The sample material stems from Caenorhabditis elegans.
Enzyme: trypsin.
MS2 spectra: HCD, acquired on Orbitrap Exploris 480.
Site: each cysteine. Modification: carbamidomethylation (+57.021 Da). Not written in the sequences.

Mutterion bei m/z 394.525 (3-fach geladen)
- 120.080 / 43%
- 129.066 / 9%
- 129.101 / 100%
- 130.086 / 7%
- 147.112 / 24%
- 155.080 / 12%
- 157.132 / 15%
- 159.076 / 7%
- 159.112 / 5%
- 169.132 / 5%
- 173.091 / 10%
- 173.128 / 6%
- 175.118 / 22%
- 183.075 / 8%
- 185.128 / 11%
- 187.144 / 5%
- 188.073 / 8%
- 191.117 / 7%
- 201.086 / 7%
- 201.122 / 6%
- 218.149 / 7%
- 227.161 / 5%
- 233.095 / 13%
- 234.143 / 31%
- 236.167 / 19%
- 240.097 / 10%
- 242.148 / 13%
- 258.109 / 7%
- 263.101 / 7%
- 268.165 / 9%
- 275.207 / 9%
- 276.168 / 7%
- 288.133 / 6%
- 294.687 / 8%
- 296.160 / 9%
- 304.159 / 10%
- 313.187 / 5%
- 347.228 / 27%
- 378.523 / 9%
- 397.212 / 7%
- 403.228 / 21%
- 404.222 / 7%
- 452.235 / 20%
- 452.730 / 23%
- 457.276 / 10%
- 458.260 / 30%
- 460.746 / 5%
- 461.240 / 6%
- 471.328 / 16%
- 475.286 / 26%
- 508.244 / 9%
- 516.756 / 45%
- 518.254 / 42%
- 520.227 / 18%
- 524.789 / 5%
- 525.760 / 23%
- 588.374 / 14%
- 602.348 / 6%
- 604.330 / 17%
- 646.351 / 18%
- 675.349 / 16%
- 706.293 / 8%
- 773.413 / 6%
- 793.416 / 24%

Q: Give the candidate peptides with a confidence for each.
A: MEQFKDVER
Certainty: very strong

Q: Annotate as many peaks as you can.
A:
mz,ion
120.080,imm(F)
175.118,y1
233.095,a2
304.159,y2
397.212,y6^2+
403.228,y3
452.235,y7-H2O^2+
452.730,y7-NH3^2+
461.240,y7^2+
516.756,y8-H2O^2+
518.254,y4
525.760,y8^2+
646.351,y5
793.416,y6

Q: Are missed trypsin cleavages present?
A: Count: 1. Location: after K5.